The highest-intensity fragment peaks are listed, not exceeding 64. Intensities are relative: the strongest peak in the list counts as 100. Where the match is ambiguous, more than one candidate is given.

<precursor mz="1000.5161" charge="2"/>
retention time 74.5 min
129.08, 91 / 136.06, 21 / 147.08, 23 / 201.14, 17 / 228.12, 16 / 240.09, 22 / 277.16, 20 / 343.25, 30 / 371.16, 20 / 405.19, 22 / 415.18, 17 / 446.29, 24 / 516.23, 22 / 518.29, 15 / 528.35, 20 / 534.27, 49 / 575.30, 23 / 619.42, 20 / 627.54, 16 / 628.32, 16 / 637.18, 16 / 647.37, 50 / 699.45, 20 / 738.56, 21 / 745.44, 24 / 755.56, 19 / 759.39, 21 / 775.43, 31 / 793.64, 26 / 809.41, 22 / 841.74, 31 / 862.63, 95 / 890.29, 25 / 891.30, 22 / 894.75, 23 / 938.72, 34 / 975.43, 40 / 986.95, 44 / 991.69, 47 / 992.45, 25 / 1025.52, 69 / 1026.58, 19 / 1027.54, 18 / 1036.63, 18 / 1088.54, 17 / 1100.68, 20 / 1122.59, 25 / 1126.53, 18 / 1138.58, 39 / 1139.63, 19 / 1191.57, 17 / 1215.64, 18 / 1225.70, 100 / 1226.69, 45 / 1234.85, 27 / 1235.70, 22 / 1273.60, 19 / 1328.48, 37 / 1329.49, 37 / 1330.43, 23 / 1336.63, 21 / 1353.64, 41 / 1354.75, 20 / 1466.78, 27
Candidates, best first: {"FEKELQSISEAYESLVK": 0.99}
PTMs: none
Formula: C90H142N20O31
Explained intensity: 57%
Cleavages seen: 12 of 16
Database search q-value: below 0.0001
Protein: Angiomotin-like protein 1 (Amotl1, Q9D4H4)
Taxon: Mus musculus
Order not fixed by the main ion series: F1-E2, S9-E10, S14-V16
Peaks accounted for: y1+ = 147.08; y4+ = 446.29; y5+ = 575.30; y6+ = 738.56; y7+ = 809.41; y9+ = 1025.52; y10+ = 1138.58; y11+ = 1225.70; y12+ = 1353.64; y13+ = 1466.78; y15++ = 862.63; b2+ = 277.16; b3+ = 405.19; b4+ = 534.27; b5+ = 647.37; b6+ = 775.43; b8+ = 975.43; b10+ = 1191.57; y1-H2O+ = 129.08; y2-H2O+ = 228.12; y12-NH3+ = 1336.63; b4-H2O+ = 516.23; a5+ = 619.42; precursor-H2O++ = 991.69; Y immonium = 136.06; y9+ isotope = 1026.58; y10+ isotope = 1139.63; y11+ isotope = 1226.69; y12+ isotope = 1354.75

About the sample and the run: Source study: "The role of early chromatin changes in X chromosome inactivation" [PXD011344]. The sample under study is from Mus musculus. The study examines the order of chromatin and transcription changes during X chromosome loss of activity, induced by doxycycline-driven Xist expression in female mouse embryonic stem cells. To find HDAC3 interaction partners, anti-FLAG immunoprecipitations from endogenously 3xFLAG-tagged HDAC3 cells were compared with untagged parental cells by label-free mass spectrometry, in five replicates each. Experimental condition: strain: TX1072 female embryonic stem cell line or derived clone; material: embryonic stem cell nuclear extract; extract: anti-FLAG immunoprecipitation, on-bead digest. Peptides were generated by digestion with trypsin. Instrument and fragmentation method: Orbitrap Fusion, HCD. MS2 resolution: low (0.5 m/z tolerance).